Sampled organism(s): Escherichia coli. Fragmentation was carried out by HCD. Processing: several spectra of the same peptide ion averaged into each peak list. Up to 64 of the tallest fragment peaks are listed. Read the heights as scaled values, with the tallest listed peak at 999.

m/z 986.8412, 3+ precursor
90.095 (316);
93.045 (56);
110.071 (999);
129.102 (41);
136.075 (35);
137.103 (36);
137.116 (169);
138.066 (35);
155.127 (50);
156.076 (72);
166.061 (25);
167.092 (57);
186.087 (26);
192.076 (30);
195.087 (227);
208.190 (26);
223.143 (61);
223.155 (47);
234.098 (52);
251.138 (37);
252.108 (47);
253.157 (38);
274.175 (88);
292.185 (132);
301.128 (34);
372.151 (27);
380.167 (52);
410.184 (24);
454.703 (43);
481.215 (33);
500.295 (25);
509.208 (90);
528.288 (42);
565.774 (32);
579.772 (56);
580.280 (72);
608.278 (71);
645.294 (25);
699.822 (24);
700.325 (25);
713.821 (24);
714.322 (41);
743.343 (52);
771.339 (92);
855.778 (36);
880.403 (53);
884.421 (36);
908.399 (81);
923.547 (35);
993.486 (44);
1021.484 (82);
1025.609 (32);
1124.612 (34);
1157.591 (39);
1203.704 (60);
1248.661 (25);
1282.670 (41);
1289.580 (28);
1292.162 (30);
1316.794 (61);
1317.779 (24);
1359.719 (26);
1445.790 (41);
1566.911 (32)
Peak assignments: 195.087 b2+ +HG, 252.108 b3+ +G, 380.167 b4+ +Q, 509.208 b5+ +E, 608.278 b6+ +V, 771.339 b7+ +Y, 908.399 b8+ +H, 454.703 b8++, 1021.484 b9+ +I, 579.772 b10++ +H, 1289.580 b11+ +M, 645.294 b11++, 713.821 b12++ +H, 234.098 b3-H2O+, 167.092 a2+, 481.215 a5+, 580.280 a6+, 743.343 a7+, 880.403 a8+, 993.486 a9+, 186.087 int GQ, 301.128 int YH, 372.151 int GGQE, 110.071 imm H, 136.075 imm Y, 714.322 b12++ isotope
Ranked matches:
1) HGGQEVYHIHMHLLGGRPLGPM(ox)LAHKG (prob. 0.90)
Modified residues: oxidation on M22 | Cleavages seen: 11 of 26 | Source protein: Purine nucleoside phosphoramidase (hinT, P0ACE7)